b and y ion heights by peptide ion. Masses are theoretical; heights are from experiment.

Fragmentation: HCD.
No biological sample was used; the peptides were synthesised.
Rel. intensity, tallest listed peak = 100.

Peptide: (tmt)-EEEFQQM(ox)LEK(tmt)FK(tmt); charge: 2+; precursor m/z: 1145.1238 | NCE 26
1) (359.213 | 30) [b1]
2) (376.276 | 100) [y1]
3) (488.255 | 42) [b2]
4) (523.344 | 56) [y2]
5) (617.298 | 53) [b3]
6) (764.366 | 51) [b4]
7) (836.978 | 28) [y9++]
8) (880.602 | 93) [y3]
9) (883.955 | 24) [b10++]
10) (892.425 | 48) [b5]
11) (901.500 | 37) [y10++]
12) (957.490 | 64) [b11++]
13) (966.021 | 57) [y11++]
14) (1009.645 | 35) [y4]
15) (1020.484 | 45) [b6]
16) (1122.729 | 31) [y5]
17) (1167.519 | 23) [b7]
18) (1269.764 | 20) [y6]
19) (1397.823 | 23) [y7]
20) (1409.646 | 60) [b9]
21) (1525.881 | 19) [y8]
22) (1672.950 | 17) [y9]
23) (1913.972 | 28) [b11]

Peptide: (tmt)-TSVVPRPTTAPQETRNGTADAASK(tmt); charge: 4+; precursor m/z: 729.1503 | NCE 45
1) (331.218 | 18) [b1]
2) (376.276 | 32) [y1]
3) (418.250 | 41) [b2]
4) (435.274 | 12) [b6++]
5) (463.308 | 49) [y2]
6) (517.318 | 100) [b3]
7) (534.345 | 30) [y3]
8) (584.848 | 12) [b9++]
9) (605.382 | 55) [y4]
10) (616.387 | 96) [b4]
11) (620.367 | 35) [b10++]
12) (660.857 | 24) [y11++]
13) (720.409 | 21) [y5]
14) (732.922 | 22) [b12++]
15) (734.387 | 6) [y19+++]
16) (770.406 | 13) [b20+++]
17) (791.446 | 14) [y6]
18) (797.444 | 16) [b13++]
19) (837.934 | 14) [y14++]
20) (873.453 | 8) [y15++]
21) (892.494 | 7) [y7]
22) (949.515 | 7) [y8]
23) (974.500 | 8) [y17++]
24) (1023.027 | 17) [y18++]
25) (1063.558 | 12) [y9]

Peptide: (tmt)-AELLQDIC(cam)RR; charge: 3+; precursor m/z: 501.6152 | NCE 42
1) (166.114 | 2) [y2++]
2) (175.119 | 37) [y1]
3) (246.129 | 4) [y3++]
4) (301.207 | 18) [b1]
5) (302.671 | 45) [y4++]
6) (331.220 | 2) [y2]
7) (360.185 | 2) [y5++]
8) (424.214 | 3) [y6++]
9) (430.250 | 100) [b2]
10) (480.756 | 3) [y7++]
11) (491.251 | 4) [y3]
12) (537.298 | 6) [y8++]
13) (543.334 | 70) [b3]
14) (601.819 | 3) [y9++]
15) (604.335 | 4) [y4]
16) (656.418 | 18) [b4]
17) (719.362 | 1) [y5]
18) (784.477 | 3) [b5]
19) (847.420 | 1) [y6]
20) (899.504 | 11) [b6]

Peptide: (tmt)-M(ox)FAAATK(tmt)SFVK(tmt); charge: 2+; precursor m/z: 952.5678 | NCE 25
1) (376.276 | 100) [y1]
2) (377.206 | 36) [b1]
3) (475.344 | 19) [y2]
4) (524.274 | 13) [b2]
5) (595.311 | 28) [b3]
6) (619.897 | 11) [y7++]
7) (622.413 | 15) [y3]
8) (655.416 | 12) [y8++]
9) (666.348 | 22) [b4]
10) (709.445 | 35) [y4]
11) (715.399 | 11) [b9++]
12) (737.385 | 28) [b5]
13) (764.469 | 22) [y10++]
14) (764.934 | 64) [b10++]
15) (838.433 | 13) [b6]
16) (1066.703 | 24) [y5]
17) (1167.750 | 41) [y6]
18) (1195.691 | 21) [b7]
19) (1238.787 | 39) [y7]
20) (1309.824 | 29) [y8]
21) (1380.861 | 25) [y9]
22) (1527.930 | 35) [y10]
23) (1528.860 | 43) [b10]

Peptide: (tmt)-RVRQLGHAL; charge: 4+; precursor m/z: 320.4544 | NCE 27
1) (132.102 | 26) [y1]
2) (193.639 | 2) [b1++]
3) (203.139 | 10) [y2]
4) (257.171 | 2) [b4+++]
5) (313.873 | 16) [b6+++]
6) (321.224 | 6) [b3++]
7) (359.559 | 86) [b7+++]
8) (383.238 | 6) [b8+++]
9) (385.253 | 2) [b4++]
10) (441.795 | 6) [b5++]
11) (470.306 | 100) [b6++]
12) (538.836 | 25) [b7++]

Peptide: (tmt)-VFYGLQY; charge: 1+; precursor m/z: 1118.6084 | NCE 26
1) (310.140 | 6) [y2]
2) (329.239 | 38) [b1]
3) (476.307 | 48) [b2]
4) (480.245 | 1) [y4]
5) (639.370 | 54) [b3]
6) (643.309 | 2) [y5]
7) (696.392 | 48) [b4]
8) (790.377 | 11) [y6]
9) (809.476 | 88) [b5]
10) (937.534 | 100) [b6]

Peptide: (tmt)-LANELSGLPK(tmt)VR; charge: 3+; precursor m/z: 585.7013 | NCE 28
1) (175.119 | 53) [y1]
2) (274.187 | 5) [y2]
3) (343.254 | 29) [b1]
4) (364.753 | 37) [y4++]
5) (414.291 | 10) [b2]
6) (421.295 | 8) [y5++]
7) (449.805 | 16) [y6++]
8) (493.321 | 11) [y7++]
9) (528.334 | 16) [b3]
10) (549.863 | 100) [y8++]
11) (657.377 | 92) [b4]
12) (671.406 | 10) [y10++]
13) (706.925 | 52) [y11++]
14) (728.498 | 45) [y4]
15) (741.458 | 19) [b10++]
16) (770.461 | 18) [b5]
17) (790.992 | 34) [b11++]
18) (857.493 | 11) [b6]
19) (898.604 | 8) [y6]
20) (914.514 | 40) [b7]
21) (985.636 | 15) [y7]
22) (1027.599 | 8) [b8]

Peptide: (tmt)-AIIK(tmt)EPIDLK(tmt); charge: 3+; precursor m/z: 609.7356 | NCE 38
1) (301.207 | 45) [b1]
2) (359.239 | 1) [y4++]
3) (376.276 | 35) [y1]
4) (407.765 | 3) [y5++]
5) (414.291 | 44) [b2]
6) (442.820 | 27) [b4++]
7) (489.360 | 100) [y2]
8) (507.342 | 88) [b5++]
9) (527.375 | 24) [b3]
10) (555.868 | 13) [b6++]
11) (604.387 | 41) [y3]
12) (612.410 | 22) [b7++]
13) (650.916 | 20) [y7++]
14) (669.924 | 92) [b8++]
15) (707.458 | 19) [y8++]
16) (717.471 | 9) [y4]
17) (726.466 | 11) [b9++]
18) (764.000 | 19) [y9++]
19) (814.524 | 73) [y5]
20) (884.633 | 3) [b4]
21) (943.566 | 13) [y6]
22) (1013.676 | 5) [b5]
23) (1223.813 | 1) [b7]
24) (1300.824 | 2) [y7]
25) (1338.840 | 3) [b8]

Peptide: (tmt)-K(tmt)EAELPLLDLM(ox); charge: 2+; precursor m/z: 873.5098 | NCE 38
1) (166.053 | 49) [y1]
2) (279.137 | 26) [y2]
3) (394.164 | 3) [y3]
4) (507.248 | 3) [y4]
5) (515.321 | 100) [b5++]
6) (563.847 | 67) [b6++]
7) (587.428 | 11) [b1]
8) (620.389 | 69) [b7++]
9) (676.931 | 13) [b8++]
10) (716.471 | 10) [b2]
11) (717.385 | 3) [y6]
12) (734.445 | 91) [b9++]
13) (787.508 | 9) [b3]
14) (790.987 | 2) [b10++]
15) (830.469 | 1) [y7]
16) (916.550 | 52) [b4]
17) (1029.635 | 42) [b5]
18) (1126.687 | 5) [b6]
19) (1239.771 | 9) [b7]
20) (1352.855 | 3) [b8]
21) (1467.882 | 7) [b9]

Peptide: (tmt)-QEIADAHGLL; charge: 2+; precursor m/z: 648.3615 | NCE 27
1) (358.229 | 1) [b1]
2) (439.266 | 9) [y4]
3) (487.271 | 3) [b2]
4) (497.761 | 43) [b7++]
5) (510.303 | 13) [y5]
6) (526.272 | 100) [b8++]
7) (582.814 | 87) [b9++]
8) (600.355 | 3) [b3]
9) (671.393 | 2) [b4]
10) (786.419 | 23) [b5]
11) (857.457 | 24) [b6]
12) (994.516 | 3) [b7]

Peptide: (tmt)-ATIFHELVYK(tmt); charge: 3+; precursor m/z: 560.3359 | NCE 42
1) (301.207 | 8) [b1]
2) (376.276 | 34) [y1]
3) (400.237 | 35) [b5++]
4) (402.255 | 35) [b2]
5) (464.758 | 31) [b6++]
6) (515.339 | 68) [b3]
7) (521.300 | 3) [b7++]
8) (539.339 | 56) [y2]
9) (638.407 | 26) [y3]
10) (662.407 | 100) [b4]
11) (751.492 | 15) [y4]
12) (799.466 | 3) [b5]
13) (880.534 | 7) [y5]

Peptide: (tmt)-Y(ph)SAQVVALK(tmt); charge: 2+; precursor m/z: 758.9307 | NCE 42
1) (376.276 | 100) [y1]
2) (473.200 | 49) [b1]
3) (489.360 | 48) [y2]
4) (560.232 | 33) [b2]
5) (560.397 | 71) [y3]
6) (631.269 | 39) [b3]
7) (659.465 | 47) [y4]
8) (758.534 | 19) [y5]
9) (759.328 | 96) [b4]
10) (858.396 | 60) [b5]
11) (886.592 | 7) [y6]
12) (957.464 | 40) [b6]
13) (957.629 | 3) [y7]
14) (1028.502 | 23) [b7]
15) (1044.661 | 8) [y8]
16) (1141.586 | 6) [b8]